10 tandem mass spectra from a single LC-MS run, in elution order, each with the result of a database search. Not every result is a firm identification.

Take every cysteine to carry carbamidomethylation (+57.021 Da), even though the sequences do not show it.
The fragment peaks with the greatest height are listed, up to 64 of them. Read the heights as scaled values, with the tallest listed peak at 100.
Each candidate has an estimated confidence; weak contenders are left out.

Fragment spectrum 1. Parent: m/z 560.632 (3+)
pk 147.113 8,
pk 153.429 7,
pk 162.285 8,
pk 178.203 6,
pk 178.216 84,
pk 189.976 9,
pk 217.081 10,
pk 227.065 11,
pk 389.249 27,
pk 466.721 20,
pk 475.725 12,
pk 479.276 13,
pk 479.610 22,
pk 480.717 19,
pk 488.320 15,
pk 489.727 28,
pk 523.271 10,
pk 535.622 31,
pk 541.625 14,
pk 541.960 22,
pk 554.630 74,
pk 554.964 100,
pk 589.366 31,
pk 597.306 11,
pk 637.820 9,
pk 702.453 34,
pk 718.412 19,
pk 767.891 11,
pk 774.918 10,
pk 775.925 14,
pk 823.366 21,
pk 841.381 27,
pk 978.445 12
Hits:
#1 EDSQRPGAHLTVK(+114.04)K (probable, 95%)
Peak identities:
pk 147.113 8 (y1),
pk 153.429 7 (n/a),
pk 162.285 8 (n/a),
pk 178.203 6 (n/a),
pk 178.216 84 (n/a),
pk 189.976 9 (n/a),
pk 217.081 10 (a2),
pk 227.065 11 (b2-H2O),
pk 389.249 27 (y2),
pk 466.721 20 (n/a),
pk 475.725 12 (n/a),
pk 479.276 13 (y12+++),
pk 479.610 22 (y12+++ isotope),
pk 480.717 19 (b9-H2O++),
pk 488.320 15 (y3),
pk 489.727 28 (b9++),
pk 523.271 10 (n/a),
pk 535.622 31 (n/a),
pk 541.625 14 (n/a),
pk 541.960 22 (n/a),
pk 554.630 74 (parent-H2O+++),
pk 554.964 100 (parent-NH3+++),
pk 589.366 31 (y4),
pk 597.306 11 (n/a),
pk 637.820 9 (n/a),
pk 702.453 34 (y5),
pk 718.412 19 (y12++),
pk 767.891 11 (n/a),
pk 774.918 10 (n/a),
pk 775.925 14 (y13++),
pk 823.366 21 (b8-H2O),
pk 841.381 27 (b8),
pk 978.445 12 (b9)

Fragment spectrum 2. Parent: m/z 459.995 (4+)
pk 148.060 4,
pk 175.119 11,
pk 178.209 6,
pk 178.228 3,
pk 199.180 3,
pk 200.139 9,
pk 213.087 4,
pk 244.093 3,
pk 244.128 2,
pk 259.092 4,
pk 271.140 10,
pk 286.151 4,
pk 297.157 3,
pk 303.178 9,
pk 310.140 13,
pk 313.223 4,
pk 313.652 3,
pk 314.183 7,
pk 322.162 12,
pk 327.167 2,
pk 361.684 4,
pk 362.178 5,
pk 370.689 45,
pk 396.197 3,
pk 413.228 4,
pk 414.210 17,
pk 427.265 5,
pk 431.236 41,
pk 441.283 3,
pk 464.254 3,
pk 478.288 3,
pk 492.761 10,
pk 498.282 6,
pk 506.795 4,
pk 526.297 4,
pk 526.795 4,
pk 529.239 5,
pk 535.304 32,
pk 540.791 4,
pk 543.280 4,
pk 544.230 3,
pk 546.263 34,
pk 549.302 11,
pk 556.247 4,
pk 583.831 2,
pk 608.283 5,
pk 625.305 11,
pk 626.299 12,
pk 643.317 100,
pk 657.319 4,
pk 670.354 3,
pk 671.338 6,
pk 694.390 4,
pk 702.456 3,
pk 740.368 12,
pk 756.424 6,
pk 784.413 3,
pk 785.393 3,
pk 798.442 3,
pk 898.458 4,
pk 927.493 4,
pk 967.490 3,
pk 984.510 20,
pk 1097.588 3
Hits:
#1 AK(+114.04)IQDKEGIPPDQQR (favoured, 65%)
#2 AKIQDK(+114.04)EGIPPDQQR (outside chance, 35%)
Peak identities, assuming the first:
pk 148.060 4 (n/a),
pk 175.119 11 (y1),
pk 178.209 6 (n/a),
pk 178.228 3 (n/a),
pk 199.180 3 (n/a),
pk 200.139 9 (n/a),
pk 213.087 4 (internal-PD),
pk 244.093 3 (internal-QD),
pk 244.128 2 (internal-DK),
pk 259.092 4 (n/a),
pk 271.140 10 (n/a),
pk 286.151 4 (y2-NH3),
pk 297.157 3 (b2-NH3),
pk 303.178 9 (y2),
pk 310.140 13 (internal-PPD),
pk 313.223 4 (n/a),
pk 313.652 3 (y5-NH3++),
pk 314.183 7 (b2),
pk 322.162 12 (y5++),
pk 327.167 2 (b5-NH3++),
pk 361.684 4 (y6-H2O++),
pk 362.178 5 (y6-NH3++),
pk 370.689 45 (y6++),
pk 396.197 3 (n/a),
pk 413.228 4 (y3-H2O),
pk 414.210 17 (y3-NH3),
pk 427.265 5 (b3),
pk 431.236 41 (y3),
pk 441.283 3 (n/a),
pk 464.254 3 (b7++),
pk 478.288 3 (n/a),
pk 492.761 10 (b8++),
pk 498.282 6 (n/a),
pk 506.795 4 (n/a),
pk 526.297 4 (n/a),
pk 526.795 4 (n/a),
pk 529.239 5 (y4-NH3),
pk 535.304 32 (n/a),
pk 540.791 4 (b9-NH3++),
pk 543.280 4 (n/a),
pk 544.230 3 (n/a),
pk 546.263 34 (y4),
pk 549.302 11 (b9++),
pk 556.247 4 (n/a),
pk 583.831 2 (n/a),
pk 608.283 5 (n/a),
pk 625.305 11 (y5-H2O),
pk 626.299 12 (n/a),
pk 643.317 100 (y5),
pk 657.319 4 (n/a),
pk 670.354 3 (b5),
pk 671.338 6 (n/a),
pk 694.390 4 (n/a),
pk 702.456 3 (n/a),
pk 740.368 12 (y6),
pk 756.424 6 (n/a),
pk 784.413 3 (n/a),
pk 785.393 3 (n/a),
pk 798.442 3 (b6),
pk 898.458 4 (n/a),
pk 927.493 4 (b7),
pk 967.490 3 (b8-NH3),
pk 984.510 20 (b8),
pk 1097.588 3 (b9)

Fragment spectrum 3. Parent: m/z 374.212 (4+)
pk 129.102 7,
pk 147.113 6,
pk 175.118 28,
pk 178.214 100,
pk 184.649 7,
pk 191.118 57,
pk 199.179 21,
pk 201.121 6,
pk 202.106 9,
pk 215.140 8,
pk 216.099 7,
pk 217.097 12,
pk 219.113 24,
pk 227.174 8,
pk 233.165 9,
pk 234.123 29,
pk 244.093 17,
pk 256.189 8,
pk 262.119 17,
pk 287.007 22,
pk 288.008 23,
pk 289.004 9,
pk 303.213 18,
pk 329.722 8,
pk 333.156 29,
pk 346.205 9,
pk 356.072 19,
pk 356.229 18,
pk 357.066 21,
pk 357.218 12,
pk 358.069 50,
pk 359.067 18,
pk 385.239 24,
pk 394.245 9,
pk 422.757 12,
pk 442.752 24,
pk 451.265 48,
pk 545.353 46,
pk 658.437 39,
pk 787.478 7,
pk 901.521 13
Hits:
#1 AFNFLNEIK(+114.04)KR (secure, 98%)
Peak identities:
pk 129.102 7 (n/a),
pk 147.113 6 (n/a),
pk 175.118 28 (y1),
pk 178.214 100 (n/a),
pk 184.649 7 (n/a),
pk 191.118 57 (a2),
pk 199.179 21 (n/a),
pk 201.121 6 (n/a),
pk 202.106 9 (n/a),
pk 215.140 8 (n/a),
pk 216.099 7 (internal-NE-CO),
pk 217.097 12 (n/a),
pk 219.113 24 (b2),
pk 227.174 8 (n/a),
pk 233.165 9 (n/a),
pk 234.123 29 (internal-FN-CO),
pk 244.093 17 (internal-NE),
pk 256.189 8 (n/a),
pk 262.119 17 (internal-FN),
pk 287.007 22 (n/a),
pk 288.008 23 (n/a),
pk 289.004 9 (n/a),
pk 303.213 18 (y2),
pk 329.722 8 (y4++),
pk 333.156 29 (b3),
pk 346.205 9 (n/a),
pk 356.072 19 (n/a),
pk 356.229 18 (internal-IK(+114.04)),
pk 357.066 21 (n/a),
pk 357.218 12 (n/a),
pk 358.069 50 (n/a),
pk 359.067 18 (n/a),
pk 385.239 24 (y5-H2O++),
pk 394.245 9 (y5++),
pk 422.757 12 (n/a),
pk 442.752 24 (y6-NH3++),
pk 451.265 48 (y6++),
pk 545.353 46 (y3),
pk 658.437 39 (y4),
pk 787.478 7 (y5),
pk 901.521 13 (y6)

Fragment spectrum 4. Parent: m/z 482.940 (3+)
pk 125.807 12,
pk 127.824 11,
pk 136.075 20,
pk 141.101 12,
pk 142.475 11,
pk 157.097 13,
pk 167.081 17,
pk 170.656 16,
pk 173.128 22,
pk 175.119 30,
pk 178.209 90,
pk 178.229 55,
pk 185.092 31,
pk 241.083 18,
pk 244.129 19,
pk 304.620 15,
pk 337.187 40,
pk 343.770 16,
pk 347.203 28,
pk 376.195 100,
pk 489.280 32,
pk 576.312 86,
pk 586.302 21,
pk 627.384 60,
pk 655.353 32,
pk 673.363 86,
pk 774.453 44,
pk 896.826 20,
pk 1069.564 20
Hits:
#1 LK(+114.04)SIAFPSIGSGR (secure, 99%)
Peak identities:
pk 125.807 12 (n/a),
pk 127.824 11 (n/a),
pk 136.075 20 (n/a),
pk 141.101 12 (n/a),
pk 142.475 11 (n/a),
pk 157.097 13 (internal-PS-CO),
pk 167.081 17 (internal-PS-H2O),
pk 170.656 16 (n/a),
pk 173.128 22 (n/a),
pk 175.119 30 (y1),
pk 178.209 90 (n/a),
pk 178.229 55 (n/a),
pk 185.092 31 (internal-PS),
pk 241.083 18 (n/a),
pk 244.129 19 (n/a),
pk 304.620 15 (n/a),
pk 337.187 40 (y7++),
pk 343.770 16 (n/a),
pk 347.203 28 (n/a),
pk 376.195 100 (y4),
pk 489.280 32 (y5),
pk 576.312 86 (y6),
pk 586.302 21 (n/a),
pk 627.384 60 (b5),
pk 655.353 32 (y7-H2O),
pk 673.363 86 (y7),
pk 774.453 44 (b6),
pk 896.826 20 (n/a),
pk 1069.564 20 (n/a)

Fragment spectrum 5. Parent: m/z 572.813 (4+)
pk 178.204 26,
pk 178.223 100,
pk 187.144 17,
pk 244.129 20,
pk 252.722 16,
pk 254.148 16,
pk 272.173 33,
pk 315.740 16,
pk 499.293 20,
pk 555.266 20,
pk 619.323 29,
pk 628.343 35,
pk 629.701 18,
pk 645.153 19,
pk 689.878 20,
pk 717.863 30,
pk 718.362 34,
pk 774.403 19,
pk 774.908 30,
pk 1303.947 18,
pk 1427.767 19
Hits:
#1 SGHVK(+114.04)AFAHITGGGLLENIPR (probable, 90%)
Peak identities:
pk 178.204 26 (n/a),
pk 178.223 100 (n/a),
pk 187.144 17 (n/a),
pk 244.129 20 (n/a),
pk 252.722 16 (n/a),
pk 254.148 16 (n/a),
pk 272.173 33 (y2),
pk 315.740 16 (n/a),
pk 499.293 20 (y4),
pk 555.266 20 (n/a),
pk 619.323 29 (n/a),
pk 628.343 35 (y5),
pk 629.701 18 (n/a),
pk 645.153 19 (n/a),
pk 689.878 20 (n/a),
pk 717.863 30 (b14++),
pk 718.362 34 (b14++ isotope),
pk 774.403 19 (b15++),
pk 774.908 30 (b15++ isotope),
pk 1303.947 18 (n/a),
pk 1427.767 19 (n/a)

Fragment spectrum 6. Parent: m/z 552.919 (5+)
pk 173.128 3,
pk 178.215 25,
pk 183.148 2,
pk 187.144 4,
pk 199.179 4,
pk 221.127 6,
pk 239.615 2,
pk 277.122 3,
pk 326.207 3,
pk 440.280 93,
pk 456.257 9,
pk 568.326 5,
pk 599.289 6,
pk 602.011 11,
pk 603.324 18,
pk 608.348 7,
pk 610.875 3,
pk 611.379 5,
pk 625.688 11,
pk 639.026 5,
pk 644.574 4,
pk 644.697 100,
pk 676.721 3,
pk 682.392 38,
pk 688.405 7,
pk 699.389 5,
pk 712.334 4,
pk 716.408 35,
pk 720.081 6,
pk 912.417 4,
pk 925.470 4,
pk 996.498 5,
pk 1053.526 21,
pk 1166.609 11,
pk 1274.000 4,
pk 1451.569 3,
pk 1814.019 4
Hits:
#1 K(+114.04)NVFIIGATNRPDIIDPAILRPGR (probable, 90%)
Peak identities:
pk 173.128 3 (n/a),
pk 178.215 25 (n/a),
pk 183.148 2 (n/a),
pk 187.144 4 (n/a),
pk 199.179 4 (n/a),
pk 221.127 6 (n/a),
pk 239.615 2 (n/a),
pk 277.122 3 (n/a),
pk 326.207 3 (n/a),
pk 440.280 93 (y8++),
pk 456.257 9 (b3),
pk 568.326 5 (y15+++),
pk 599.289 6 (n/a),
pk 602.011 11 (y16+++),
pk 603.324 18 (b4),
pk 608.348 7 (n/a),
pk 610.875 3 (y11++),
pk 611.379 5 (y11++ isotope),
pk 625.688 11 (y17+++),
pk 639.026 5 (n/a),
pk 644.574 4 (n/a),
pk 644.697 100 (y18+++),
pk 676.721 3 (n/a),
pk 682.392 38 (y19+++),
pk 688.405 7 (n/a),
pk 699.389 5 (b5-NH3),
pk 712.334 4 (n/a),
pk 716.408 35 (b5),
pk 720.081 6 (y20+++),
pk 912.417 4 (n/a),
pk 925.470 4 (n/a),
pk 996.498 5 (n/a),
pk 1053.526 21 (n/a),
pk 1166.609 11 (n/a),
pk 1274.000 4 (n/a),
pk 1451.569 3 (n/a),
pk 1814.019 4 (n/a)

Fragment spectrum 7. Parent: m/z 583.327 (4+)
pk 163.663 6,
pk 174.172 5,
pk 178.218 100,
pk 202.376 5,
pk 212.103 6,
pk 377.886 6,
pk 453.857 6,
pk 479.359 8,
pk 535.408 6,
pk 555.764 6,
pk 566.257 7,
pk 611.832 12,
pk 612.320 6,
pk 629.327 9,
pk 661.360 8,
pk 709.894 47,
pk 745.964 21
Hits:
#1 VSSQNLVAIPVYVK(+114.04)HSISFK (uncertain, 50%)
#2 VSSQNLVAIPVYVKHSISFK(+114.04) (outside chance, 10%)
Peak identities, assuming the first:
pk 163.663 6 (n/a),
pk 174.172 5 (n/a),
pk 178.218 100 (n/a),
pk 202.376 5 (n/a),
pk 212.103 6 (n/a),
pk 377.886 6 (n/a),
pk 453.857 6 (n/a),
pk 479.359 8 (n/a),
pk 535.408 6 (n/a),
pk 555.764 6 (n/a),
pk 566.257 7 (n/a),
pk 611.832 12 (y9++),
pk 612.320 6 (n/a),
pk 629.327 9 (b6),
pk 661.360 8 (y10++),
pk 709.894 47 (y11++),
pk 745.964 21 (n/a)

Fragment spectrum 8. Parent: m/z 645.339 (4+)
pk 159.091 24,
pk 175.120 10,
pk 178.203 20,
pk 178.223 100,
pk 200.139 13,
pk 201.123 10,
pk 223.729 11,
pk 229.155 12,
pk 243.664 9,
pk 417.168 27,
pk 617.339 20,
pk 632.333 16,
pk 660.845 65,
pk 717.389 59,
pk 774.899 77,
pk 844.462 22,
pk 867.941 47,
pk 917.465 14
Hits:
#1 NLK(+114.04)FQVWDLGGQTSIRPYWR (probable, 90%)
Peak identities:
pk 159.091 24 (imm W),
pk 175.120 10 (y1),
pk 178.203 20 (n/a),
pk 178.223 100 (n/a),
pk 200.139 13 (a2),
pk 201.123 10 (internal-SI),
pk 223.729 11 (n/a),
pk 229.155 12 (n/a),
pk 243.664 9 (n/a),
pk 417.168 27 (n/a),
pk 617.339 20 (b4),
pk 632.333 16 (y10++),
pk 660.845 65 (y11++),
pk 717.389 59 (y12++),
pk 774.899 77 (y13++),
pk 844.462 22 (b6),
pk 867.941 47 (y14++),
pk 917.465 14 (y15++)

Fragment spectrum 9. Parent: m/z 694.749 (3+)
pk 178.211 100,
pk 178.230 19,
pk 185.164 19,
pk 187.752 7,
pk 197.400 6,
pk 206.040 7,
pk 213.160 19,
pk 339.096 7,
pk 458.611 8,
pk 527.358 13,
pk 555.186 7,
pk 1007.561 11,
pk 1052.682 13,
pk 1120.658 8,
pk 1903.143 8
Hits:
#1 VLLVGADNFTLLGK(+114.04)PLLGK (uncertain, 60%)
Peak identities:
pk 178.211 100 (n/a),
pk 178.230 19 (n/a),
pk 185.164 19 (a2),
pk 187.752 7 (n/a),
pk 197.400 6 (n/a),
pk 206.040 7 (n/a),
pk 213.160 19 (b2),
pk 339.096 7 (n/a),
pk 458.611 8 (n/a),
pk 527.358 13 (y5),
pk 555.186 7 (n/a),
pk 1007.561 11 (n/a),
pk 1052.682 13 (y9),
pk 1120.658 8 (n/a),
pk 1903.143 8 (n/a)

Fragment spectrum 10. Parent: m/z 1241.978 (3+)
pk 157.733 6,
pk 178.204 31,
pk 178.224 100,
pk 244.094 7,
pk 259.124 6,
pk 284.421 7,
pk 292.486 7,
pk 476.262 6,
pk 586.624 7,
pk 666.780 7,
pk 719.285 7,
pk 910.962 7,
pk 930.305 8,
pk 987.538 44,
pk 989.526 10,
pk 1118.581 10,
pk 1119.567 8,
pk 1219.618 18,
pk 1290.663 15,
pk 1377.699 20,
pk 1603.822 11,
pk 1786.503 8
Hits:
#1 DQIYDIFQK(+114.04)LNSNTQVVLLSATMPSDVLEVTK (uncertain, 60%)
Peak identities:
pk 157.733 6 (n/a),
pk 178.204 31 (n/a),
pk 178.224 100 (n/a),
pk 244.094 7 (b2),
pk 259.124 6 (n/a),
pk 284.421 7 (n/a),
pk 292.486 7 (n/a),
pk 476.262 6 (n/a),
pk 586.624 7 (n/a),
pk 666.780 7 (n/a),
pk 719.285 7 (n/a),
pk 910.962 7 (n/a),
pk 930.305 8 (n/a),
pk 987.538 44 (y9),
pk 989.526 10 (n/a),
pk 1118.581 10 (y10),
pk 1119.567 8 (n/a),
pk 1219.618 18 (y11),
pk 1290.663 15 (y12),
pk 1377.699 20 (y13),
pk 1603.822 11 (n/a),
pk 1786.503 8 (n/a)

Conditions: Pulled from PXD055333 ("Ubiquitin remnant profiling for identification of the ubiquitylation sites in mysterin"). organism=Homo sapiens. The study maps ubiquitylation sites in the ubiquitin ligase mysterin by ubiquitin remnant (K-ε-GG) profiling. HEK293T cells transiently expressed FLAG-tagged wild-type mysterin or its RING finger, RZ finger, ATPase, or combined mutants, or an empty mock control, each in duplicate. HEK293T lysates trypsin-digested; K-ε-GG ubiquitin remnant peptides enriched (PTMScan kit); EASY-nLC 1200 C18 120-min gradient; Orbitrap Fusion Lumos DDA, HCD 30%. Peptides were produced with trypsin as the protease. Acquisition: HCD on Orbitrap Fusion Lumos.